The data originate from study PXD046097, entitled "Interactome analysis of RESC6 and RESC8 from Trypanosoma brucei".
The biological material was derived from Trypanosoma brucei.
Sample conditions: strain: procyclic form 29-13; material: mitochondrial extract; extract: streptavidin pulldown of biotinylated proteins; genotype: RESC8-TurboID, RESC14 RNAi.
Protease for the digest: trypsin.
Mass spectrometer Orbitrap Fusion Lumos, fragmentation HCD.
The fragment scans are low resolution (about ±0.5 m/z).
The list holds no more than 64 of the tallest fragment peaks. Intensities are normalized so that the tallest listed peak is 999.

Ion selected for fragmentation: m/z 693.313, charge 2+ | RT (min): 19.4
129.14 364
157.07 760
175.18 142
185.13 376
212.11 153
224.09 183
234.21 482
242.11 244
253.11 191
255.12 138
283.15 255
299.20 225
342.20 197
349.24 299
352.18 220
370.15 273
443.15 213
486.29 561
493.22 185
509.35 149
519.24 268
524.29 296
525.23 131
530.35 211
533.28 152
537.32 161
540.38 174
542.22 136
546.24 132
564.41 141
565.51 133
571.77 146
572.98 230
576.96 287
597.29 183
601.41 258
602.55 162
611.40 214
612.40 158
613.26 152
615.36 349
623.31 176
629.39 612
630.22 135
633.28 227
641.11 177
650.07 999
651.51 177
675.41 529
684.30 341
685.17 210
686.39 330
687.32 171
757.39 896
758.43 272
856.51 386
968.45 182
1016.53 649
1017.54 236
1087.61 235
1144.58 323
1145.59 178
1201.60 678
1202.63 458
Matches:
- SPGGAC(cam)VAAEHDSK | 99%
PTMs: carbamidomethylation on C6 | Calculated mass: 1384.6041 Da | Bond coverage: 12 of 13 | Organism: Trypanosoma brucei | Precursor neutral mass: 1384.611 Da
Assigned peaks:
m/z 129.14: y1-H2O+
m/z 157.07: a2+
m/z 185.13: b2+
m/z 224.09: b3-H2O+
m/z 234.21: y2+
m/z 242.11: b3+
m/z 299.20: b4+
m/z 342.20: a5+
m/z 349.24: y3+
m/z 352.18: b5-H2O+
m/z 370.15: b5+
m/z 486.29: y4+
m/z 530.35: b6+
m/z 572.98: y11++
m/z 576.96: b12++
m/z 597.29: y5-H2O+
m/z 601.41: y12++ or a7+
m/z 611.40: b7-H2O+ or b13-H2O++
m/z 615.36: y5+
m/z 629.39: b7+
m/z 630.22: b7+ isotope
m/z 650.07: y13++
m/z 684.30: parent-H2O++
m/z 686.39: y6+
m/z 687.32: y6+ isotope
m/z 757.39: y7+
m/z 758.43: y7+ isotope
m/z 856.51: y8+
m/z 1016.53: y9+
m/z 1017.54: y9+ isotope
m/z 1087.61: y10+
m/z 1144.58: y11+
m/z 1145.59: y11+ isotope
m/z 1201.60: y12+
m/z 1202.63: y12+ isotope